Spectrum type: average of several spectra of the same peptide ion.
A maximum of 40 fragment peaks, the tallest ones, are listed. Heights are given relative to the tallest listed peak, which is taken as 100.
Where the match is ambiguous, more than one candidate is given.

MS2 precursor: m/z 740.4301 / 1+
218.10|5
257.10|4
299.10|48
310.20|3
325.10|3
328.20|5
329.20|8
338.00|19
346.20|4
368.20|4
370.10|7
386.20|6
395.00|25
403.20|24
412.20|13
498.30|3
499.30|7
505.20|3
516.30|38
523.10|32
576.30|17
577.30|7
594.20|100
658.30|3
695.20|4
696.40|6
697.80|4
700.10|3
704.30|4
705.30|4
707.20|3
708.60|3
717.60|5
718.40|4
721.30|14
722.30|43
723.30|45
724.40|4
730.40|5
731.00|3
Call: Q(-17.03)ILGQAK
Certainty: firm, 99%
Modified residues: cyclisation to pyroglutamate on Q1
Formula: C33H57N9O10
Monoisotopic mass: 739.4228 Da
Share of listed intensity explained: 64%
Backbone bonds with an ion: 5 of 6
Order not shown by the fragments: Q1-I2
Annotation:
594.20: b6
723.30: prec-17
722.30: prec-18
516.30: y5
523.10: b5
395.00: b4
403.20: y4
338.00: b3
576.30: b6-18
577.30: b6-18 M+1

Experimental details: The sample under study is from Rattus norvegicus. Fragmentation used: CID. Low-resolution MS/MS; allow 0.5 m/z on fragment masses.